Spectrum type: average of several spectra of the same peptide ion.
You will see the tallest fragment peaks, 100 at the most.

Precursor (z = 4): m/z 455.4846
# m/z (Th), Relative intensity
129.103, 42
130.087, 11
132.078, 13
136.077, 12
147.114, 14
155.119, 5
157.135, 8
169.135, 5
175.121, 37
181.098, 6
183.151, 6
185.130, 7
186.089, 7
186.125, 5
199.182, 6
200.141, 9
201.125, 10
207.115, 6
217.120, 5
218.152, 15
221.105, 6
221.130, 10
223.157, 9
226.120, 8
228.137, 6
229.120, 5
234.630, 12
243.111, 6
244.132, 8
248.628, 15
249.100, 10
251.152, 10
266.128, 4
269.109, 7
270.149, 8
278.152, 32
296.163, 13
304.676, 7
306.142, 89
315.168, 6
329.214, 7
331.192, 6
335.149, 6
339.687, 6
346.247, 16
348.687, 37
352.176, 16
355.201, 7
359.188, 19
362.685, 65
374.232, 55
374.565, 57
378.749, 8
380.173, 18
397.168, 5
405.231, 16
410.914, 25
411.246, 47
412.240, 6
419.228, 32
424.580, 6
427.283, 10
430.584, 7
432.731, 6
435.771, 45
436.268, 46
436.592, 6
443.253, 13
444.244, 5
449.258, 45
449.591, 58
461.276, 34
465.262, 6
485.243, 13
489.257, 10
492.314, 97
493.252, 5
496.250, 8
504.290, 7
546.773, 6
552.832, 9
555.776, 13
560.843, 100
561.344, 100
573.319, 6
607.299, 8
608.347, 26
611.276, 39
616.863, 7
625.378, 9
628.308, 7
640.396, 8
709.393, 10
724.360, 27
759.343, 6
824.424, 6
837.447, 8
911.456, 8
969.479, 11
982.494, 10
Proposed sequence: RAMHDIIASDTFDKAK (almost certain)
Modifications: none | Explained intensity: 32% | Cleavages seen: 13 of 15
What each peak is:
  147.114 y1+
  218.152 y2+
  346.247 y3+
  461.276 y4+
  608.347 y5+
  304.676 y5++
  709.393 y6+
  355.201 y6++
  824.424 y7+
  911.456 y8+
  982.494 y9+
  359.188 b3+
  496.250 b4+
  248.628 b4++
  611.276 b5+
  306.142 b5++
  724.360 b6+
  362.685 b6++
  837.447 b7+
  419.228 b7++
  555.776 b10++
  129.103 y1-H2O+
  130.087 y1-NH3+
  200.141 y2-H2O+
  201.125 y2-NH3+
  444.244 y4-NH3+
  296.163 y5-NH3++
  489.257 b9-H2O++
  546.773 b10-H2O++
  331.192 a3+
  315.168 internal-DKA

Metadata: Sampled organism(s): Escherichia coli. Fragmentation used: HCD.